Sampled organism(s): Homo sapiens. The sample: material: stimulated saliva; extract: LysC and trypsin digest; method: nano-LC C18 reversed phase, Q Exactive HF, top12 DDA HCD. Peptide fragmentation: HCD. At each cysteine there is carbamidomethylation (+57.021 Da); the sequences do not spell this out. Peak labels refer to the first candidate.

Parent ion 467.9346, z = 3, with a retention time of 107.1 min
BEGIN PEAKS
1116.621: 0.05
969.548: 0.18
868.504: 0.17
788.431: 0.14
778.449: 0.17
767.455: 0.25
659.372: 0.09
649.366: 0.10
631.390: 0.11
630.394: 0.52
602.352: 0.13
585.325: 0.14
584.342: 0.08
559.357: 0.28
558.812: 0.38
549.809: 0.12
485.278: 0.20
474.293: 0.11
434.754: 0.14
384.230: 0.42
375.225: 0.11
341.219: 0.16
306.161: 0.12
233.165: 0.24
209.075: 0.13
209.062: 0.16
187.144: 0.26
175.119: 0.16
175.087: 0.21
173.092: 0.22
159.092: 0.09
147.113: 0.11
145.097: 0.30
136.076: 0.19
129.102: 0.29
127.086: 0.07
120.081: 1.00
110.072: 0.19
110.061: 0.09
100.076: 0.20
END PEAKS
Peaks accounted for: 120.081 = immonium F; 630.394 = y6; 384.230 = y7(2+); 558.812 = y10(2+); 145.097 = a2; 559.357 = y5; 767.455 = y7; 173.092 = b2; 485.278 = y9(2+); 110.072 = immonium H; 969.548 = y9; 868.504 = y8; 175.119 = y1; 434.754 = y8(2+); 549.809 = y10-H2O(2+); 375.225 = y7-H2O(2+); 1116.621 = y10
Putative IDs:
1. ATIFTTHATLLGR: 0.99
Calculated monoisotopic mass: 1400.7776 Da | Precursor error: +3.1 ppm | Matched intensity: 58% | Neutral mass: 1400.782 Da | Stretches of unproven order: A1-T2, T9-G12